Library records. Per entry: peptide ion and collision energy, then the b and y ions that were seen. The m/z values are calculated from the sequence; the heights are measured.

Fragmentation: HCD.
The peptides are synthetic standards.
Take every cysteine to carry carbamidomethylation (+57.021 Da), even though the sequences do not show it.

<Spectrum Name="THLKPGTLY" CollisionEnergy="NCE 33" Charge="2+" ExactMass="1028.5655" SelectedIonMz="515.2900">
<mz>182.081 239.114 295.165 317.687 352.198 368.211 424.753 464.766 480.293 550.287 634.367 678.382 735.415 791.466 848.499 928.525</mz>
<intensity>260 999 120 20 380 70 130 450 80 659 50 250 110 410 70 10</intensity>
<assignment>"y1+" "b2+" "y2+" "b6++" "b3+" "b7++" "b8++" "y8++" "b4+" "y5+" "b6+" "y6+" "b7+" "y7+" "b8+" "y8+"</assignment>
</Spectrum>

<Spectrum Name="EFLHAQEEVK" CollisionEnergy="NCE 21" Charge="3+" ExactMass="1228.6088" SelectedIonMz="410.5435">
<mz>147.113 246.181 316.666 352.185 375.224 420.714 477.256 504.266 550.790 632.325 703.362</mz>
<intensity>90 190 20 70 80 999 909 330 90 30 120</intensity>
<assignment>"y1+" "y2+" "y5++" "y6++" "y3+" "y7++" "y8++" "y4+" "y9++" "y5+" "y6+"</assignment>
</Spectrum>

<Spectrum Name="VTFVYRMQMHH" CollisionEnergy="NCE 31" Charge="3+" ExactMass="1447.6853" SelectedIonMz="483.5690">
<mz>156.077 201.123 293.136 348.192 424.176 501.723 551.258 624.792 675.316 683.275 839.376 1002.440 1101.508</mz>
<intensity>999 210 50 10 10 170 230 589 380 10 10 40 10</intensity>
<assignment>"y1+" "b2+" "y2+" "b3+" "y3+" "y7++" "y8++" "y9++" "y10++" "y5+" "y6+" "y7+" "y8+"</assignment>
</Spectrum>

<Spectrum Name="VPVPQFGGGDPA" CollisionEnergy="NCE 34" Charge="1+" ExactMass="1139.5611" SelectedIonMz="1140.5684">
<mz>187.108 197.128 296.197 393.250 473.199 521.308 620.267 668.377 725.398 748.326 782.420 839.441 845.379 944.447 954.468 1041.500</mz>
<intensity>84 84 24 24 24 84 120 108 48 48 36 48 999 36 614 60</intensity>
<assignment>"y2+" "b2+" "b3+" "b4+" "y6+" "b5+" "y7+" "b6+" "b7+" "y8+" "b8+" "b9+" "y9+" "y10+" "b10+" "y11+"</assignment>
</Spectrum>

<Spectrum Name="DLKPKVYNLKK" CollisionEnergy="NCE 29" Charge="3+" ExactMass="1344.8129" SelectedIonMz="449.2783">
<mz>147.113 229.118 275.208 333.203 341.218 357.213 382.737 388.292 422.750 446.784 454.266 495.311 502.335 536.313 559.358 582.361 600.361 665.398 681.429 764.466 844.493 892.561 958.536 989.614 1071.620</mz>
<intensity>280 110 70 80 80 30 90 50 30 50 10 999 120 20 549 60 70 200 30 90 40 20 10 40 30</intensity>
<assignment>"y1+" "b2+" "y2+" "y5++" "b6++" "b3+" "y6++" "y3+" "b7++" "y7++" "b4+" "y8++" "y4+" "b9++" "y9++" "b5+" "b10++" "y5+" "b6+" "y6+" "b7+" "y7+" "b8+" "y8+" "b9+"</assignment>
</Spectrum>

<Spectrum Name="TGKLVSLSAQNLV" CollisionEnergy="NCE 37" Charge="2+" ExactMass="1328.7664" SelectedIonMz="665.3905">
<mz>118.086 159.076 231.170 287.171 345.213 350.224 393.740 400.255 429.258 473.272 493.287 499.324 550.309 586.356 699.440 744.425 786.472 857.509 985.568 1099.611</mz>
<intensity>100 310 380 490 50 30 110 829 90 60 80 999 80 320 420 30 250 190 180 200</intensity>
<assignment>"y1+" "b2+" "y2+" "b3+" "y3+" "b7++" "b8++" "b4+" "b9++" "y4+" "b10++" "b5+" "b11++" "b6+" "b7+" "y7+" "b8+" "b9+" "b10+" "b11+"</assignment>
</Spectrum>

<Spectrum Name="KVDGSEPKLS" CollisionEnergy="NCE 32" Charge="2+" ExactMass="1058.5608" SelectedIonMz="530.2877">
<mz>219.134 228.171 343.198 347.229 400.219 421.224 444.282 477.766 487.251 616.294 713.346 717.378 832.405 841.441 931.473</mz>
<intensity>274 137 176 78 39 98 588 431 98 999 235 196 470 529 235</intensity>
<assignment>"y2+" "b2+" "b3+" "y3+" "b4+" "b8++" "y4+" "b9++" "b5+" "b6+" "b7+" "y7+" "y8+" "b8+" "y9+"</assignment>
</Spectrum>

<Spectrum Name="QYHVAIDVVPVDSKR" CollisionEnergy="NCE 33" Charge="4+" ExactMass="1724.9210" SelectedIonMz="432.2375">
<mz>169.096 175.119 195.627 253.140 264.632 300.150 302.674 303.214 351.201 390.246 400.735 414.206 429.188 505.273 507.783 528.257 599.294 599.843 604.341 701.394 712.378 800.462 827.405 926.473</mz>
<intensity>30 270 80 20 10 50 10 30 909 250 110 70 220 589 20 70 110 30 360 999 20 60 180 60</intensity>
<assignment>"y4+++" "y1+" "y3++" "y4++" "b4++" "b5++" "y5++" "y2+" "y6++" "y3+" "y7++" "b7++" "b3+" "y4+" "y9++" "b4+" "b5+" "y11++" "y5+" "y6+" "b6+" "y7+" "b7+" "b8+"</assignment>
</Spectrum>

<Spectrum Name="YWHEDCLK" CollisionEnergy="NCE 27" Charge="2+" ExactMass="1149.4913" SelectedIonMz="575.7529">
<mz>147.113 260.197 350.150 401.182 420.228 487.209 494.221 535.254 616.251 664.297 731.278 801.356 891.309 987.435 1004.393</mz>
<intensity>90 20 200 999 80 140 340 90 30 270 50 829 40 40 40</intensity>
<assignment>"y1+" "y2+" "b2+" "y6++" "y3+" "b3+" "y7++" "y4+" "b4+" "y5+" "b5+" "y6+" "b6+" "y7+" "b7+"</assignment>
</Spectrum>

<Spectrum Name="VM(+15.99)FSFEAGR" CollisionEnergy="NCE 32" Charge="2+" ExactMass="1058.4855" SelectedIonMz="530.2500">
<mz>175.119 232.140 247.111 303.178 394.180 432.220 480.716 481.212 579.289 666.321 813.389 960.424</mz>
<intensity>30 30 300 100 30 80 50 30 160 390 999 50</intensity>
<assignment>"y1+" "y2+" "b2+" "y3+" "b3+" "y4+" "y8++" "b4+" "y5+" "y6+" "y7+" "y8+"</assignment>
</Spectrum>

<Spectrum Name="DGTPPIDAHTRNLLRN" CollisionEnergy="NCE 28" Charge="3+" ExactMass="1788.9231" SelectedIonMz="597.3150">
<mz>173.056 274.103 547.812 605.326 661.868 710.394 758.921</mz>
<intensity>40 120 80 40 40 500 999</intensity>
<assignment>"b2+" "b3+" "y9++" "y10++" "y11++" "y12++" "y13++"</assignment>
</Spectrum>

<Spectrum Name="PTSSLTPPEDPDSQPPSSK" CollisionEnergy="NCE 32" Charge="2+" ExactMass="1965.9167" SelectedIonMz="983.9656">
<mz>199.108 286.140 373.172 418.230 486.256 515.282 587.304 690.818 730.373 942.453 1057.480 1186.522 1283.575 1380.628 1481.675 1594.760</mz>
<intensity>110 70 100 80 90 619 130 340 110 470 50 40 120 999 130 30</intensity>
<assignment>"b2+" "b3+" "b4+" "y4+" "b5+" "y5+" "b6+" "y13++" "y7+" "y9+" "y10+" "y11+" "y12+" "y13+" "y14+" "y15+"</assignment>
</Spectrum>

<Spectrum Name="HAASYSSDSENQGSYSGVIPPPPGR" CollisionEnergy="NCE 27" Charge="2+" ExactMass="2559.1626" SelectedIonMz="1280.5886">
<mz>209.103 280.140 329.193 367.172 426.246 523.299 530.236 617.268 620.352 733.436 819.327 889.525 976.557 1035.401 1139.621 1277.503 1283.674 1741.850 1827.742 1940.826</mz>
<intensity>50 30 30 20 60 120 20 20 999 60 60 20 20 20 10 20 20 20 20 120</intensity>
<assignment>"b2+" "b3+" "y3+" "b4+" "y4+" "y5+" "b5+" "b6+" "y6+" "y7+" "b8+" "y9+" "y10+" "b10+" "y11+" "b12+" "y13+" "y17+" "b18+" "b19+"</assignment>
</Spectrum>

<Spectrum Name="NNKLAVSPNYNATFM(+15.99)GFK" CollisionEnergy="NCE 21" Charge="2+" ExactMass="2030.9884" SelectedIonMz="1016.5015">
<mz>147.113 229.093 351.203 357.188 470.272 498.238 541.309 640.378 645.307 727.410 746.354 902.459 931.434 943.449 1101.569 1305.593 1387.696 1392.625 1491.694 1562.731 1675.815 1681.800</mz>
<intensity>40 100 60 120 360 50 430 999 50 460 50 160 70 50 40 539 50 939 310 330 170 40</intensity>
<assignment>"y1+" "b2+" "y3+" "b3+" "b4+" "y4+" "b5+" "b6+" "y5+" "b7+" "y6+" "y16++" "y8+" "b17++" "b10+" "y11+" "b13+" "y12+" "y13+" "y14+" "y15+" "b15+"</assignment>
</Spectrum>